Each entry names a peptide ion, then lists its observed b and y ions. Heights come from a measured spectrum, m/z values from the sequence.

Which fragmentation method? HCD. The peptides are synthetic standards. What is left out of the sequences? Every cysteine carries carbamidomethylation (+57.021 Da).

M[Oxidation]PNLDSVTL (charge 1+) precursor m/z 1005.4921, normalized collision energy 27
233.150 79 y2
245.095 559 b2
359.138 463 b3
472.222 859 b4
587.249 999 b5
647.361 154 y6
674.281 806 b6
773.350 753 b7
858.457 159 y8
874.398 434 b8

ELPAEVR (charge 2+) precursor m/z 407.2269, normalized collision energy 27
175.119 28 y1
243.134 45 b2
274.187 107 y2
286.164 999 y5^2
342.706 3 y6^2
403.230 103 y3
474.267 215 y4
571.320 647 y5

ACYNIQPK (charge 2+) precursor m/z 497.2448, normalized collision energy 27
147.113 20 y1
232.075 448 b2
244.166 310 y2
372.224 69 y3
381.711 20 y6^2
395.138 19 b3
461.726 258 y7^2
485.308 77 y4
509.181 31 b4
599.351 259 y5
622.265 39 b5
750.324 19 b6
762.414 999 y6
847.377 22 b7
922.445 39 y7

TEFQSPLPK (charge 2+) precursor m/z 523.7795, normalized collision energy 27
147.113 86 y1
231.098 999 b2
244.166 333 y2
357.250 21 y3
378.166 78 b3
408.734 274 y7^2
454.302 114 y4
473.256 19 y8^2
506.225 60 b4
541.334 340 y5
593.257 34 b5
669.393 263 y6
803.393 57 b7
816.461 996 y7
945.504 32 y8

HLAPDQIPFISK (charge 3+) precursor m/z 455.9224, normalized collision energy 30
147.113 107 y1
210.124 30 b4^2
234.145 190 y2
251.150 236 b2
267.637 86 b5^2
296.179 250 y5^2
322.187 409 b3
331.666 23 b6^2
347.229 207 y3
419.240 10 b4
494.297 149 y4
534.267 264 b5
591.350 999 y5
662.326 699 b6
704.434 52 y6
775.410 39 b7

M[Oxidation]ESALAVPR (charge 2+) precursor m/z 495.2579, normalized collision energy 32
175.119 75 y1
272.172 394 y2
277.085 376 b2
278.184 17 y5^2
364.117 121 b3
371.240 240 y3
435.154 52 b4
442.277 698 y4
548.238 16 b5
555.361 501 y5
619.276 13 b6
626.398 519 y6
713.430 999 y7
718.344 4 b7
842.473 176 y8

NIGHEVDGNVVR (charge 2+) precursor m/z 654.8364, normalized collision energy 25
175.119 66 y1
228.134 127 b2
274.187 23 y2
285.156 26 b3
373.256 10 y3
422.215 148 b4
512.762 355 y9^2
541.273 999 y10^2
544.320 207 y5
551.257 155 b5
597.815 173 y11^2
650.326 107 b6
659.347 194 y6
758.416 270 y7
765.353 105 b7
887.458 321 y8
1024.517 96 y9
1035.485 18 b10
1081.538 319 y10
1134.554 41 b11

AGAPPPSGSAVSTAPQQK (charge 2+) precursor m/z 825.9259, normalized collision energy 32
129.066 20 b2
147.113 16 y1
200.103 19 b3
275.171 39 y2
297.156 53 b4
394.208 31 b5
500.283 193 y4
571.320 48 y5
629.325 79 y13^2
672.367 28 y6
677.852 701 y14^2
726.378 999 y15^2
759.400 69 y7
761.897 20 y16^2
793.384 17 b10
858.468 32 y8
929.505 33 y9
1016.537 16 y10
1073.559 45 y11
1160.591 39 y12
1257.643 206 y13
1354.696 259 y14

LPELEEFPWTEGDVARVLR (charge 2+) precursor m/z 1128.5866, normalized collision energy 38
175.119 544 y1
211.144 235 b2
288.203 72 y2
340.187 999 b3
387.271 110 y3
453.271 125 b4
543.373 33 y4
582.313 217 b5
614.410 34 y5
651.352 35 y11^2
699.878 442 y12^2
711.356 253 b6
713.478 559 y6
773.412 355 y13^2
828.505 34 y7
837.934 192 y14^2
858.424 107 b7
885.526 179 y8
902.455 32 y15^2
958.997 236 y16^2
1023.518 71 y17^2
1072.045 230 y18^2
1115.617 51 y10
1301.696 21 y11
1398.749 210 y12
1545.817 46 y13

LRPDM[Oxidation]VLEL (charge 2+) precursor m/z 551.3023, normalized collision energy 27
132.102 252 y1
261.145 170 y2
270.192 144 b2
315.157 158 b5^2
364.692 315 b6^2
374.229 57 y3
421.234 326 b7^2
482.272 53 b4
485.755 562 b8^2
494.760 5 y8^2
629.308 268 b5
728.376 999 b6
832.412 64 y7
841.460 828 b7
970.503 484 b8
988.513 12 y8

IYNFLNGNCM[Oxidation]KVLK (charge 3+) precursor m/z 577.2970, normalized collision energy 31
147.113 482 y1
260.197 410 y2
277.155 444 b2
359.265 128 y3
391.198 238 b3
397.717 17 y6^2
454.738 38 y7^2
483.249 102 y8^2
487.360 69 y4
538.266 75 b4
540.270 452 y9^2
596.812 527 y10^2
634.396 49 y5
670.347 466 y11^2
727.368 999 y12^2
765.393 27 b6
794.426 78 y6
808.900 624 y13^2
908.469 58 y7
936.457 26 b8
965.491 286 y8
1079.534 475 y9
1192.618 190 y10
1339.686 38 y11

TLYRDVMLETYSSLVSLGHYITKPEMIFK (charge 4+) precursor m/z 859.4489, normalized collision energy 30
147.113 335 y1
204.136 129 y3^2
215.139 470 b2
294.181 196 y2
440.223 112 b7^2
538.306 97 y4
561.287 157 b9^2
611.810 271 b10^2
693.342 107 b11^2
732.389 305 y12^2
736.858 104 b12^2
738.394 147 y19^3
748.399 274 b6
764.401 295 y6
788.931 212 y13^2
832.447 807 y14^2
879.439 676 b7
881.982 896 y15^2
896.466 243 y23^3
938.524 492 y16^2
982.040 631 y17^2
992.523 466 b8
993.544 227 y8
1025.556 999 y18^2
1107.087 287 y19^2
1121.566 397 b9
1157.611 275 y20^2
1222.614 500 b10

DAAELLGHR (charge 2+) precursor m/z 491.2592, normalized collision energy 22
175.119 144 y1
187.071 529 b2
258.108 387 b3
298.187 43 y5^2
312.178 128 y2
362.709 170 y6^2
369.199 888 y3
387.151 516 b4
398.227 999 y7^2
433.746 338 y8^2
482.283 931 y4
500.235 413 b5
595.367 783 y5
613.319 172 b6
670.341 46 b7
724.410 606 y6
795.447 492 y7
807.400 89 b8